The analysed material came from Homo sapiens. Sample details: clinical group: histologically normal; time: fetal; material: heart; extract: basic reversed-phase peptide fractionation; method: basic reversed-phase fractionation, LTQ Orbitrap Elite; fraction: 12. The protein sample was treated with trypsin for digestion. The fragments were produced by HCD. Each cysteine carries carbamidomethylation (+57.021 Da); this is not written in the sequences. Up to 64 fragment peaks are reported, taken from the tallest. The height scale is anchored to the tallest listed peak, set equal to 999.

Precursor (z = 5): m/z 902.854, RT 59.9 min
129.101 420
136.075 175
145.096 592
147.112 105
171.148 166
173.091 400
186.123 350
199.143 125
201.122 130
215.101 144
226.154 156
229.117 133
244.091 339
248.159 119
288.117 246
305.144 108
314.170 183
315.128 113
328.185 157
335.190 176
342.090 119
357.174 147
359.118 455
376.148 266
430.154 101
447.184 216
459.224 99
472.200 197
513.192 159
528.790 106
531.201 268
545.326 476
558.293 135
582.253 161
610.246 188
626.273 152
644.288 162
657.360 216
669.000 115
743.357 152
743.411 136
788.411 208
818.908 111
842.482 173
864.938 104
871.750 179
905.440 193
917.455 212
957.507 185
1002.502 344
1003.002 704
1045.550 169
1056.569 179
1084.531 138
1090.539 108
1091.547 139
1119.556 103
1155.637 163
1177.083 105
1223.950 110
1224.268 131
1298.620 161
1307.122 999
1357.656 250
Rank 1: TADQDLVVDVGKPLTM[Oxidation]VVPYDAYPKAEAEWFKENEPLSTK
How sure: 90%
PTMs: oxidation on M16
Chemical formula: C204H313N47O66S
Theoretical neutral mass: 4509.2301 Da
Protein match: Titin (TTN, Q8WZ42)
Organism: Homo sapiens
Neutral mass: 4509.234 Da
Order not fixed by the main ion series: T1-A2, Q4-D5, V8-K12, P13-V18, P19-D21, A22-Y23, P24-F31, N34-E35, P36-L37
Peak assignments: {"129.10": "y1-H2O+", "136.08": "Y immonium", "145.10": "a2+", "147.11": "y1+", "171.15": "int VV-CO", "173.09": "b2+", "186.12": "int GK", "199.14": "int VV", "201.12": "int LS", "215.10": "int VD", "226.15": "int KP", "229.12": "int DL", "244.09": "int DQ", "248.16": "y2+", "288.12": "b3+", "314.17": "int VVD", "315.13": "int ADQ", "328.19": "int DLV", "335.19": "y3+", "357.17": "int QDL", "359.12": "int DQD", "376.15": "int PYD", "430.15": "int ADQD", "447.18": "int PYDA", "459.22": "y8++", "472.20": "int DQDL", "513.19": "b5-H2O+", "531.20": "b5+", "545.33": "y5+", "558.29": "int PLTM[Oxidation]V", "610.25": "int PYDAY", "626.27": "b6-H2O+", "644.29": "b6+", "657.36": "int PLTM[Oxidation]VV", "743.36": "b7+", "788.41": "y7+", "871.75": "y22+++", "917.46": "y8+", "1002.50": "y17++", "1003.00": "y17++ iso1", "1045.55": "y9+", "1090.54": "y28+++", "1119.56": "y19++", "1298.62": "y22-NH3++", "1307.12": "y22++"}